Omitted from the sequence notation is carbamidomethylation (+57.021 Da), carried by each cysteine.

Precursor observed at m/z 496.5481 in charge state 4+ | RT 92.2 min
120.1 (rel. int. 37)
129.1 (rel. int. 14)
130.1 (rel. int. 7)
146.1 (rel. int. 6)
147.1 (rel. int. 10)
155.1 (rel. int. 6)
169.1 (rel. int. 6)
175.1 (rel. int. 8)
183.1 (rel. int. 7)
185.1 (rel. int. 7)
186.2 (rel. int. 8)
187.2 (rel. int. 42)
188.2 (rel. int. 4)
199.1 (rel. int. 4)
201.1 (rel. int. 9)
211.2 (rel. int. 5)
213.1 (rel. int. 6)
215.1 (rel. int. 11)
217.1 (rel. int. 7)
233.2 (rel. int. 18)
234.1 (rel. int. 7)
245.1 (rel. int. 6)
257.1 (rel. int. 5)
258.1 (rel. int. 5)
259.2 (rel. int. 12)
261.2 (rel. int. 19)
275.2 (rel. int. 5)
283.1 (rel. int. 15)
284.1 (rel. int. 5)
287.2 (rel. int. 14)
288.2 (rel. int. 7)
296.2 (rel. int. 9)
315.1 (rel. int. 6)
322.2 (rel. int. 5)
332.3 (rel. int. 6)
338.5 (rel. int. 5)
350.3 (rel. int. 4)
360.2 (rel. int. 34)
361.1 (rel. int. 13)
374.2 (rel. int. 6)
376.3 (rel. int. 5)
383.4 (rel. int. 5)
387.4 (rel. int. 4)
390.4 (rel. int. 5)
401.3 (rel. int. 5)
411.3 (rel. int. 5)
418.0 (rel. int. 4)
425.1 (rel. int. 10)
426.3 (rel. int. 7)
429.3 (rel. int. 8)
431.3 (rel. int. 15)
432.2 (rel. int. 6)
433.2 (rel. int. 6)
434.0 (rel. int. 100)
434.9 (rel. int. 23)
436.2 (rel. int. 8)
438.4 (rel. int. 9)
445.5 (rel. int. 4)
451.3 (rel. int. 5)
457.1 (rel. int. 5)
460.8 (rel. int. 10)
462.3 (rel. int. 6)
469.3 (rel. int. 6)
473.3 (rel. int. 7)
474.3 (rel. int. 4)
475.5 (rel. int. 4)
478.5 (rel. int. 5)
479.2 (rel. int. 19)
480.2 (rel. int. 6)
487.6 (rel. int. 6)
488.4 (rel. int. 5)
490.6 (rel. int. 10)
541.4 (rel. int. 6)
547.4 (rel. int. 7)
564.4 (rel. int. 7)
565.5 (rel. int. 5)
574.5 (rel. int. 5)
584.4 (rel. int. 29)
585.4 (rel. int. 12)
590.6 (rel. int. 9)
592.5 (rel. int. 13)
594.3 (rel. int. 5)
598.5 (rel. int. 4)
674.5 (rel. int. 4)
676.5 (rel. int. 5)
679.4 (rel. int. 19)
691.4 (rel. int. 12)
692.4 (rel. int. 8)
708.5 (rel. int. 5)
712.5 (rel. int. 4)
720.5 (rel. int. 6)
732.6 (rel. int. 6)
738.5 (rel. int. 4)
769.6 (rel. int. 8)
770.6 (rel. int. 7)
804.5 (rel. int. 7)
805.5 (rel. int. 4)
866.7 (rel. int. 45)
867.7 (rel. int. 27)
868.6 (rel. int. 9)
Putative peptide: FLAPFDLVTIPGKPLVQK
How sure: confident
Elemental formula: C97H155N21O23
Calculated monoisotopic mass: 1982.1605 Da
Mass error: +1.4 ppm
Intensity explained: 37%
Interpreted peaks: immonium F at 120.1, y1-H2O at 129.1, y1 at 147.1, a2 at 233.2, b2 at 261.2, y2 at 275.2, b3 at 332.3, b4 at 429.3, y8²⁺ at 434.0, y9²⁺ at 490.6, y5 at 584.4, y5+i at 585.4, y11²⁺ at 590.6, b6 at 691.4, y6 at 712.5, y7 at 769.6, b7 at 804.5, y8 at 866.7, y8+i at 867.7

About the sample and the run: Taxonomy: Toxoplasma gondii. Digestion of the proteins employed trypsin. The data come from Orbitrap Eclipse. Fragment masses are of low resolution, good to about 0.5 m/z.